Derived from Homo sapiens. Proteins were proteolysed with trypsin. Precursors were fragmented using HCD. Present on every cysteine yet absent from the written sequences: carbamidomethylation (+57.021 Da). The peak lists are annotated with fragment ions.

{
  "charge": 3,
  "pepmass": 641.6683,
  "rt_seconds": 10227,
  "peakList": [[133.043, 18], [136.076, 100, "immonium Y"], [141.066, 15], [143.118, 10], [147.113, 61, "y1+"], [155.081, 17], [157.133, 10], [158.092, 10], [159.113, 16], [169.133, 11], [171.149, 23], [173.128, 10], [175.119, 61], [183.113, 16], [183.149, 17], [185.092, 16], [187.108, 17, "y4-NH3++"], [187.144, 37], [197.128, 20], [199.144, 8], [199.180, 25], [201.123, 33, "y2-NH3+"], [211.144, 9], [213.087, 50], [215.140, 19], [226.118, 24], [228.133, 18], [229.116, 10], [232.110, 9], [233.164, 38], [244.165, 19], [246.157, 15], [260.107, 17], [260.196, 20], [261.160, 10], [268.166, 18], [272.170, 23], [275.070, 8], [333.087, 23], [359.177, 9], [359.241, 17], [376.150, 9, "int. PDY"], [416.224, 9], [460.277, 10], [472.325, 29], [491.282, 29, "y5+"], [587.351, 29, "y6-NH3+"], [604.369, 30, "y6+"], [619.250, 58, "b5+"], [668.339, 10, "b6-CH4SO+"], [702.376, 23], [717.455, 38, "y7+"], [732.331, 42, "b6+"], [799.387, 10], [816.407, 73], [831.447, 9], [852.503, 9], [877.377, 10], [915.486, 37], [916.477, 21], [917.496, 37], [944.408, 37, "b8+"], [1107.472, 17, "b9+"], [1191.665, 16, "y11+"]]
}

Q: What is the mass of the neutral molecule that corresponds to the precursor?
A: (m/z − 1.00728) × 3 = 1921.983 Da.

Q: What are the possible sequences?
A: {"RDAM[Oxidation]ELPDYVLLTATAK": "near certain"}

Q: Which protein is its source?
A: Liprin-beta-1 (PPFIBP1, Q86W92), residues 883 to 899.

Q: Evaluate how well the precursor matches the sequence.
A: The theoretical m/z is 641.6679, which gives an error of +0.6 ppm.

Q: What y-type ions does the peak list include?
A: y1, y5, y6, y7 and y11.

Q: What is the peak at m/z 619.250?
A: That peak, m/z 619.250, is b5+: the first 5 residues (RDAME), charge 1+.